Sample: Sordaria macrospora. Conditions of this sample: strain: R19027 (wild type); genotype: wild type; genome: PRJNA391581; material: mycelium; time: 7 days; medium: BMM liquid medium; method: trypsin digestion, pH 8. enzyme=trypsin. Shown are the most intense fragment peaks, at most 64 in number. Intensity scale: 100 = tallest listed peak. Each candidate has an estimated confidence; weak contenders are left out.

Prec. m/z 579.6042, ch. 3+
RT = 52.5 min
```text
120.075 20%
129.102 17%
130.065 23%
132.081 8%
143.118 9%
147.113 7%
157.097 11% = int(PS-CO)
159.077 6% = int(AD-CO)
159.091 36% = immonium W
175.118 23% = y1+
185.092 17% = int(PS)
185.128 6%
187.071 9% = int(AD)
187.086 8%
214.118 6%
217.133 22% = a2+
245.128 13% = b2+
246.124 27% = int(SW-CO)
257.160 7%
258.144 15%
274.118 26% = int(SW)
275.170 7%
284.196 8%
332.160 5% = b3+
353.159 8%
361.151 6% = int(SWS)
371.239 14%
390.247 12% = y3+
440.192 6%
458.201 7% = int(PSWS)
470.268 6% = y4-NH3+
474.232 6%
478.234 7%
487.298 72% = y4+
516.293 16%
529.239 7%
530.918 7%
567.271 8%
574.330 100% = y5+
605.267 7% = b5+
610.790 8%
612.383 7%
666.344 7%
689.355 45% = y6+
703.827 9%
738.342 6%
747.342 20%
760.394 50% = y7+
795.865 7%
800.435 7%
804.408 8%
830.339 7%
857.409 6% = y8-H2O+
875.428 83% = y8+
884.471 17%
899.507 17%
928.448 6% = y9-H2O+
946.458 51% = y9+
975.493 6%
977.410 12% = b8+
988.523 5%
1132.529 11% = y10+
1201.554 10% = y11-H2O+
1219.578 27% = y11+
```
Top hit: FPSWSWADADSPSKR (confidence 99%)
Elemental formula: C79H109N21O24
Calculated mass: 1735.7954 Da
Precursor error: -2.7 ppm
Bonds covered: 12 of 14
From protein: Autophagy-related protein 3 (SMACR_05399, A0A8S8ZMV5)
Protein positions: 46-60
Organism: Sordaria macrospora
Order not shown by the fragments: F1-P2, S13-K14